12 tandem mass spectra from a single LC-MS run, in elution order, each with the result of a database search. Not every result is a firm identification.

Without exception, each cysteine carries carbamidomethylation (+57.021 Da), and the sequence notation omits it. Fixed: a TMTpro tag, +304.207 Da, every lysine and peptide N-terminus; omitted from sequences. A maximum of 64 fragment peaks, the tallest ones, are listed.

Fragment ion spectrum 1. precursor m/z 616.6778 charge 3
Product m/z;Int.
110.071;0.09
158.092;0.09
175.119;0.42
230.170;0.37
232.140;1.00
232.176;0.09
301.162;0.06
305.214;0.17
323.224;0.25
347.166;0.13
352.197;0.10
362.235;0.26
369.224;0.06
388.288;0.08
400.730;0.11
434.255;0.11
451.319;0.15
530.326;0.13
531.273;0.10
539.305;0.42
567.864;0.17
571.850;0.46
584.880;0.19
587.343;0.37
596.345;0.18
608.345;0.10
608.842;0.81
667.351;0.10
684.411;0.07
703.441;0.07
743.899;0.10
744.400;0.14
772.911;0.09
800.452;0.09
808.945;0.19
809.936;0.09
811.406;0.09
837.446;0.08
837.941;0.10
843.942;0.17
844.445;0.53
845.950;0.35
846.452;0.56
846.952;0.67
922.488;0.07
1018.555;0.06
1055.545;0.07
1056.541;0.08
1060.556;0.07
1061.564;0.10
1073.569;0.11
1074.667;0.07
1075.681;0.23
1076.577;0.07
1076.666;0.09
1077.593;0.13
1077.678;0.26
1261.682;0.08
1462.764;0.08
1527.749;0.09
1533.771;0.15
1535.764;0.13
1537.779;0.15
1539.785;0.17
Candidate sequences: unassigned

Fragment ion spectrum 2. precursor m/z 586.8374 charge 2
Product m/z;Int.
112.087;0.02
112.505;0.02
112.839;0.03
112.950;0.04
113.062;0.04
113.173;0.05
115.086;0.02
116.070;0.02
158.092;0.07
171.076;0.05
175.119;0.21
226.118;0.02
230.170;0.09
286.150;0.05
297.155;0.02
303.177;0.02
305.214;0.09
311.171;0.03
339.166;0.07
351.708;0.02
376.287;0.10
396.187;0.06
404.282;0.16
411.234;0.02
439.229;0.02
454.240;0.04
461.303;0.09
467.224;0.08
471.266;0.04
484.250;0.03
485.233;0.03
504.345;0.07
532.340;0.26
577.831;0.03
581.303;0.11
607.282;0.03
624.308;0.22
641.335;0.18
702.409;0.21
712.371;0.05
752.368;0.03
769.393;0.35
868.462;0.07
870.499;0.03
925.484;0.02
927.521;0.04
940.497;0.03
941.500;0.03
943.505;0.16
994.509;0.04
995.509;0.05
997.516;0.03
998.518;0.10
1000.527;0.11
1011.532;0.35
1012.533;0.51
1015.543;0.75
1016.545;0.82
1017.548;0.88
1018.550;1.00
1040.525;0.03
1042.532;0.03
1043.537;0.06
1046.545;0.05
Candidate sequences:
  VGAP(+15.99)GPAGAR [75%]
  another sequence or form [25%]
Ion assignments:
112.087 R-NH3 immonium
158.092 y1-NH3
175.119 y1
226.118 internal GPA
286.150 y3-NH3
297.155 internal PAGA
303.177 y3
305.214 whole tag
339.166 internal AP(+15.99)GP
376.287 a1
396.187 internal P(+15.99)GPAG
404.282 b1
454.240 y5-NH3
461.303 b2
467.224 internal P(+15.99)GPAGA
471.266 y5
504.345 a3
532.340 b3
577.831 parent-H2O++
624.308 y7-NH3
641.335 y7
702.409 b5
712.371 y8
752.368 y9-NH3
769.393 y9
870.499 b7
927.521 b8

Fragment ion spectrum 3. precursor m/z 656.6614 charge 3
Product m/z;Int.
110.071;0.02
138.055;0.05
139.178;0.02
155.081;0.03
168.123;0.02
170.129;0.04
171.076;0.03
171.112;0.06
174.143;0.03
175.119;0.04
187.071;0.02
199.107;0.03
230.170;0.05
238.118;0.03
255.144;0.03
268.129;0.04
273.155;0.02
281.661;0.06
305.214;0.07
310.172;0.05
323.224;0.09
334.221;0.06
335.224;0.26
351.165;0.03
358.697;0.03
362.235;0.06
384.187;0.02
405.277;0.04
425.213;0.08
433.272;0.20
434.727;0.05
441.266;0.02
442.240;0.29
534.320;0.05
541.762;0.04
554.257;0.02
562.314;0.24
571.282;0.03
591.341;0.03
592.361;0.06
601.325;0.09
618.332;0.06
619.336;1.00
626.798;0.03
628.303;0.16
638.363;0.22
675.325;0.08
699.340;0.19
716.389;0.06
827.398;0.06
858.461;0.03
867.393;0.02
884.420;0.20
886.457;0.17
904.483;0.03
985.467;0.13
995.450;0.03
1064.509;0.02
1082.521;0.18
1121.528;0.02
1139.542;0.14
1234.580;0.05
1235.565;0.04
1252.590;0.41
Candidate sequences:
  GAEGPP(+15.99)GPTGQAGEP(+15.99)GPR [75%]
  another sequence or form [25%]
Ion assignments:
155.081 internal GP
171.076 internal P(+15.99)G
171.112 internal PT-CO
175.119 y1
187.071 internal EG
199.107 internal PT
255.144 y2-NH3
268.129 internal GPP(+15.99)
305.214 whole tag
362.235 b1
384.187 internal PTGQ
405.277 a2
425.213 y4-NH3
433.272 b2
442.240 y4
534.320 a3
541.762 y11++
554.257 y5-NH3
562.314 b3
571.282 y5
591.341 a4
601.325 b4-H2O
619.336 b4
626.798 y13++
628.303 y6
675.325 y14++
699.340 y7
716.389 b5
827.398 y8
858.461 a7
867.393 y9-NH3
884.420 y9
886.457 b7
985.467 y10
1064.509 y11-H2O
1082.521 y11
1121.528 y12-H2O
1139.542 y12
1234.580 y13-H2O
1235.565 y13-NH3
1252.590 y13

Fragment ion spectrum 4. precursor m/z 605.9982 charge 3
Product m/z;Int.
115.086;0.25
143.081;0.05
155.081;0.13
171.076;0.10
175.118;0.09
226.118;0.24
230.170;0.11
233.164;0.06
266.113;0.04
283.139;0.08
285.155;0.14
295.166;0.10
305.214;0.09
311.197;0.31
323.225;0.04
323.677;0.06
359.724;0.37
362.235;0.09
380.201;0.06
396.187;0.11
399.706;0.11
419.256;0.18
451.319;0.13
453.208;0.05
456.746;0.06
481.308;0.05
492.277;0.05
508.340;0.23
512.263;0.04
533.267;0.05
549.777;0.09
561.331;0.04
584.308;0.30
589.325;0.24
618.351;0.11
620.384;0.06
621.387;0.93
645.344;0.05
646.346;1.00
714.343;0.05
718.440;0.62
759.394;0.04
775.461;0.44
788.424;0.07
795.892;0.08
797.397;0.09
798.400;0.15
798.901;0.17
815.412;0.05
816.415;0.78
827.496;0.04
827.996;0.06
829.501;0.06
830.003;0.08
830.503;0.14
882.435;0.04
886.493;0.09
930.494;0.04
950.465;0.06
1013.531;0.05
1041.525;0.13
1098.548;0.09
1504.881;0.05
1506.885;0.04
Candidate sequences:
  GGP(+15.99)GGP(+15.99)GPQGPP(+15.99)GK [75%]
  another sequence or form [25%]
Ion assignments:
143.081 internal GP(+15.99)-CO
155.081 internal GP
171.076 internal GP(+15.99)
226.118 internal PQ
283.139 internal GPQ
305.214 whole tag
311.197 y3++
359.724 y4++
362.235 b1
396.187 internal P(+15.99)GPQ
419.256 b2
451.319 y1
453.208 internal P(+15.99)GPQG
492.277 y7-NH3++
508.340 y2
561.331 a4
589.325 b4
618.351 a5
621.387 y3
646.346 b5
718.440 y4
759.394 b6
775.461 y5
788.424 a7
798.400 b7-H2O
816.415 b7
886.493 y6-NH3
1013.531 a9
1041.525 b9
1098.548 b10

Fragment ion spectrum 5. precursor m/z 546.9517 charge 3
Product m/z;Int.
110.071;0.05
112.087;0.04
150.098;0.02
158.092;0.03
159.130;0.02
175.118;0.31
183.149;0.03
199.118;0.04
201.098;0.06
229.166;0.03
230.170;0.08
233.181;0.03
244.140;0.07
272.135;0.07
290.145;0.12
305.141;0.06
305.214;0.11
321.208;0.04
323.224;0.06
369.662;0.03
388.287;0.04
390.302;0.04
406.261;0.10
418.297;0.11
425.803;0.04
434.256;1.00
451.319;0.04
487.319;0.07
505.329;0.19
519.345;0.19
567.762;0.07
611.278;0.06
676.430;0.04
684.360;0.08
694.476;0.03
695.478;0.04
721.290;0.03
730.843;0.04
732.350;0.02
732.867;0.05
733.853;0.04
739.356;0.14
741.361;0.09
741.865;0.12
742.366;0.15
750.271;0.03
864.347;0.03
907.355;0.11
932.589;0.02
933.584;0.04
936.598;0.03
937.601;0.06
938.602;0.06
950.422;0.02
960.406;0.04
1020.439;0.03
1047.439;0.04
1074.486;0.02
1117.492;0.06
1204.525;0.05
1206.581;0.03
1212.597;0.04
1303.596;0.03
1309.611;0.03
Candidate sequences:
  LSPLGEEM(+31.99)RDR [85%]
  another sequence or form [15%]
Ion assignments:
112.087 R-NH3 immonium
158.092 y1-NH3
175.118 y1
272.135 y2-H2O
290.145 y2
305.141 y4++
305.214 whole tag
369.662 y5++
390.302 a1
418.297 b1
487.319 b2-H2O
505.329 b2
567.762 y9++
611.278 y10++
721.290 y5-NH3
732.867 b10++
907.355 y7-NH3
1020.439 y8-NH3
1117.492 y9-NH3
1204.525 y10-NH3

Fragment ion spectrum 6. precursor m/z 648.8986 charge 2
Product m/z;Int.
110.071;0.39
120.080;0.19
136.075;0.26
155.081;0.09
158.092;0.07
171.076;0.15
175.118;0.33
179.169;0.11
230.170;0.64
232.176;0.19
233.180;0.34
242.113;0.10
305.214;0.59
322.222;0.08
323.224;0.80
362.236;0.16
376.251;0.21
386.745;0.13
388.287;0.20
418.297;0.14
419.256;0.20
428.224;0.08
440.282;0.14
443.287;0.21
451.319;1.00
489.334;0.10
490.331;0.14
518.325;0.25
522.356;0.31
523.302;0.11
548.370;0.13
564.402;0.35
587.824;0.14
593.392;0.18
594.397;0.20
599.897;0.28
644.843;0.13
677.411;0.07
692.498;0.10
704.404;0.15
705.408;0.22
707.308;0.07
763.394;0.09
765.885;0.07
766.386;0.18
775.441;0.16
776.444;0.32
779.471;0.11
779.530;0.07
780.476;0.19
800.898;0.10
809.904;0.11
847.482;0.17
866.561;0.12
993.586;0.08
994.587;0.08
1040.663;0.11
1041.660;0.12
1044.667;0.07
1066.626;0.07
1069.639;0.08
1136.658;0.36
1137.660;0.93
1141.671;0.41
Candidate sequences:
  GGVWAAK [99%]
Ion assignments:
305.214 whole tag
362.236 b1
419.256 b2
451.319 y1
490.331 a3
518.325 b3
522.356 y2
593.392 y3
704.404 b4
775.441 b5
779.471 y4

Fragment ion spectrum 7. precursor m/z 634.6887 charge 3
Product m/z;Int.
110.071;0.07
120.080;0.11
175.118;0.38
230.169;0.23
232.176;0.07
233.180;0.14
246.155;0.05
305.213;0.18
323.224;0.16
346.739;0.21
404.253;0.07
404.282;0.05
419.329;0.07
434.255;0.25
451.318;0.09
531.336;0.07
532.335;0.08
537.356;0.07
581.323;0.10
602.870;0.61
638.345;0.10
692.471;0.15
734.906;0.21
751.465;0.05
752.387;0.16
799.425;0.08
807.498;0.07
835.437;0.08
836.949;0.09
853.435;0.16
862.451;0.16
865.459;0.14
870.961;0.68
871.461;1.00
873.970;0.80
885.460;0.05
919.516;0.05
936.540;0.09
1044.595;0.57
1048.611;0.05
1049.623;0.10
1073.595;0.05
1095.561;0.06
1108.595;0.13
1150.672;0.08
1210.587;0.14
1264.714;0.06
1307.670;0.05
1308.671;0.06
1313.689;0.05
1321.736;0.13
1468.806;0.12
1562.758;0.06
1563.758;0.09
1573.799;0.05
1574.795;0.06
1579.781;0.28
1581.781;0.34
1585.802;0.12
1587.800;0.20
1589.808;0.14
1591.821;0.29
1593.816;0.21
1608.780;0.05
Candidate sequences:
  EFGNTLEDKAR(+14.02) [30%]
  EFGNTLED(+14.02)KAR [25%]
  another sequence or form [45%]
Ion assignments under the best match:
120.080 F immonium
305.213 whole tag
346.739 y3++
404.253 y4++
434.255 b1
581.323 b2
638.345 b3
692.471 y3
734.906 y10++
752.387 b4
807.498 y4
853.435 b5
919.516 y5-NH3
936.540 y5
1049.623 y6
1095.561 b7
1150.672 y7
1210.587 b8
1264.714 y8
1321.736 y9
1468.806 y10

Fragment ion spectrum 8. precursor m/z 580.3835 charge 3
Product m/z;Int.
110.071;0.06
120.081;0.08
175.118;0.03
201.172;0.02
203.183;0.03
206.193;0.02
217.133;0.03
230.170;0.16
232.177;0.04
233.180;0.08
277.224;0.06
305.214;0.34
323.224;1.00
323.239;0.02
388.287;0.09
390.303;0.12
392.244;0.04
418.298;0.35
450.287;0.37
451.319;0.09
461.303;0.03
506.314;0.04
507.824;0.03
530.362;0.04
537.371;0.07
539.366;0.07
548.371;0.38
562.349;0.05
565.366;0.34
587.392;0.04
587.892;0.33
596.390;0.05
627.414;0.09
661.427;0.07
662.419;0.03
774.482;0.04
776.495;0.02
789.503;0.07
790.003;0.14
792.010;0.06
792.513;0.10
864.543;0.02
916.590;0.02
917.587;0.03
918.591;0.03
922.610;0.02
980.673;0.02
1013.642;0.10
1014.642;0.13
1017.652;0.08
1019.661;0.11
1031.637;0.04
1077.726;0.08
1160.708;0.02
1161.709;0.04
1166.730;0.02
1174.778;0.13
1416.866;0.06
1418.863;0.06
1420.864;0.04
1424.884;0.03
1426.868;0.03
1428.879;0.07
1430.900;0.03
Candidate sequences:
  LFPPKPK [70%]
  IFPPKPK [30%]
Ion assignments under the best match:
120.081 F immonium
305.214 whole tag
390.303 a1
418.298 b1
451.319 y1
530.362 y2-H2O
537.371 a2
539.366 y4++
548.371 y2
565.366 b2
587.892 y5++
596.390 b5++
627.414 internal PPK
661.427 y6++
662.419 b3
774.482 internal FPPK
980.673 y3
1077.726 y4
1174.778 y5

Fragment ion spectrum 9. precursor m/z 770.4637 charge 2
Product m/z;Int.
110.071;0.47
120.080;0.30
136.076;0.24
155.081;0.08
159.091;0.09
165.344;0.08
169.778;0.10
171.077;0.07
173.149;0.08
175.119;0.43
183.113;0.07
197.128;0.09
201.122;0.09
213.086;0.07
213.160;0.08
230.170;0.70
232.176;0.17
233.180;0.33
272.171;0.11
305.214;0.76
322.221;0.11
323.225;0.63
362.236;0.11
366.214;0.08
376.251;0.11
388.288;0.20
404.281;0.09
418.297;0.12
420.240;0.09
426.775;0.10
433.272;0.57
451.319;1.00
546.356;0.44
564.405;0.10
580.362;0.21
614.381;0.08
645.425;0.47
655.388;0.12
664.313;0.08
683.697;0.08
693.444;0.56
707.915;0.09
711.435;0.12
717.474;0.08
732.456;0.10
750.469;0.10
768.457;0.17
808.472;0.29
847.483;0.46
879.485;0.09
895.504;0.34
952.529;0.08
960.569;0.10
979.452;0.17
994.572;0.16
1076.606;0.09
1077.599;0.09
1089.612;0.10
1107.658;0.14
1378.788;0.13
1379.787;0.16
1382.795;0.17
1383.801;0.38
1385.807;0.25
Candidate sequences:
  QLVSN(+0.98)LEK [99%]
Ion assignments:
305.214 whole tag
433.272 b1
451.319 y1
546.356 b2
580.362 y2
645.425 b3
693.444 y3
732.456 b4
808.472 y4
847.483 b5
895.504 y5
960.569 b6
994.572 y6
1089.612 b7
1107.658 y7

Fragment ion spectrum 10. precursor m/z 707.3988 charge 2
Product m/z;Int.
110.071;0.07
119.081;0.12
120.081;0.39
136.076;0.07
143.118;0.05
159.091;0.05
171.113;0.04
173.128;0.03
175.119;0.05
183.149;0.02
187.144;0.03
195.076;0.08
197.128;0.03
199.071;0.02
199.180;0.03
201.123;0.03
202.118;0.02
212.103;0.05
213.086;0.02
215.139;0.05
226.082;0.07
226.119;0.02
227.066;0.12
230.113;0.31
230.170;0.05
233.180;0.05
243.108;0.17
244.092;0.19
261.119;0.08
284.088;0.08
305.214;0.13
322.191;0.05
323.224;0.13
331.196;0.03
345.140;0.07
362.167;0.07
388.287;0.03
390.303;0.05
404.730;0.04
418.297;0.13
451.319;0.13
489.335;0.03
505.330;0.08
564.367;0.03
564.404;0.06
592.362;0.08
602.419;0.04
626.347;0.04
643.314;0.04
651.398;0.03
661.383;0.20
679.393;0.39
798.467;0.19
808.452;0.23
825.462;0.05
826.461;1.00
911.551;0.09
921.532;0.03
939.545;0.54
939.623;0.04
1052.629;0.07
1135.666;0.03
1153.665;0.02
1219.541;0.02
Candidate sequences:
  LSSSFIITQN [99%]
Ion assignments:
120.081 F immonium
187.144 internal IT-CO
197.128 internal IT-H2O
202.118 internal TQ-CO
212.103 internal TQ-H2O
215.139 internal IT
230.113 internal TQ
243.108 y2-H2O
244.092 y2-NH3
261.119 y2
305.214 whole tag
345.140 y3-NH3
362.167 y3
390.303 a1
418.297 b1
505.330 b2
564.367 a3
592.362 b3
651.398 a4
661.383 b4-H2O
679.393 b4
798.467 a5
808.452 b5-H2O
826.461 b5
911.551 a6
921.532 b6-H2O
939.545 b6
1052.629 b7
1135.666 b8-H2O

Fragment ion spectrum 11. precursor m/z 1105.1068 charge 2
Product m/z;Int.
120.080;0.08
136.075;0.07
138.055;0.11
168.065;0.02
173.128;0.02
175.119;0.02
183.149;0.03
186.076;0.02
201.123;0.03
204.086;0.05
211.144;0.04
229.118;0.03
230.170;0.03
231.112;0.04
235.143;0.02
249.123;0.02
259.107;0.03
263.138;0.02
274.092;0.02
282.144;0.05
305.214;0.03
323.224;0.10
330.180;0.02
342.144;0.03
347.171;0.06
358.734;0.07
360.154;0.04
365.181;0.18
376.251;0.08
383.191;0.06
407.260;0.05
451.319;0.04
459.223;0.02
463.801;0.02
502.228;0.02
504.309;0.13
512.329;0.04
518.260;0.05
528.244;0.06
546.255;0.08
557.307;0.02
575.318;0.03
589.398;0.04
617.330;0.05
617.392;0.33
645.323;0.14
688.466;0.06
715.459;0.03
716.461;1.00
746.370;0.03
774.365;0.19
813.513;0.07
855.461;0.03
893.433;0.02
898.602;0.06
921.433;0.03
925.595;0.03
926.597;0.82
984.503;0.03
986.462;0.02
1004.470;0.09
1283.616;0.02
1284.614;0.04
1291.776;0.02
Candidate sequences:
  AQLVPLPPSTYVEFTVSG [85%]
  another sequence or form [15%]
Ion assignments:
120.080 F immonium
136.075 Y immonium
173.128 internal TV-CO
183.149 internal PL-CO
201.123 internal TV
211.144 internal PL
229.118 internal VE
231.112 internal FT-H2O
235.143 internal YV-CO
249.123 internal FT
263.138 internal YV
282.144 internal PPS
305.214 whole tag
376.251 b1
383.191 internal PPST
504.309 b2
546.255 internal PPSTY
589.398 a3
617.392 b3
645.323 internal PPSTYV
688.466 a4
716.461 b4
813.513 b5
898.602 a6
926.597 b6
1283.616 y12

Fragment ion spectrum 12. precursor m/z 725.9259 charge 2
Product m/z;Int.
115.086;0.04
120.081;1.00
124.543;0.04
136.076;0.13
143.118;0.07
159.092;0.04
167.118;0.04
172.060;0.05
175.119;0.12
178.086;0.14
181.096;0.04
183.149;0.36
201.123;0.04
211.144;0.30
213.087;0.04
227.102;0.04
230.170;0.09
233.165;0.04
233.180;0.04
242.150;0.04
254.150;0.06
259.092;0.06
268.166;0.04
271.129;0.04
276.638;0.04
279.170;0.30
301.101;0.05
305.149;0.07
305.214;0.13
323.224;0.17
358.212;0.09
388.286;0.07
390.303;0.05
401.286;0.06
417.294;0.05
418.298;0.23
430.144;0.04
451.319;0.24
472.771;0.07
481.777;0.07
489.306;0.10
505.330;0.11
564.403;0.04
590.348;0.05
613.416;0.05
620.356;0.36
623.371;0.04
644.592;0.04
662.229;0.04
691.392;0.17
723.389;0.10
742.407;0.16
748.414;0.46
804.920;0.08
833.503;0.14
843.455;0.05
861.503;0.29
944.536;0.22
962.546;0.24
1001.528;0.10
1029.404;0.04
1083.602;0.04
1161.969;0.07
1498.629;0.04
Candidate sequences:
  LSDAGITPLFL [99%]
Ion assignments:
120.081 F immonium
183.149 internal PL-CO
211.144 internal PL
242.150 internal AGI
279.170 y2
305.214 whole tag
358.212 internal PLF
390.303 a1
418.298 b1
489.306 y4
505.330 b2
590.348 y5
620.356 b3
691.392 b4
748.414 b5
833.503 a6
861.503 b6
944.536 b7-H2O
962.546 b7

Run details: In terms of species, the sample is from Homo sapiens. Cleavage enzyme: trypsin. Instrument = Orbitrap Exploris 480; fragmentation = HCD.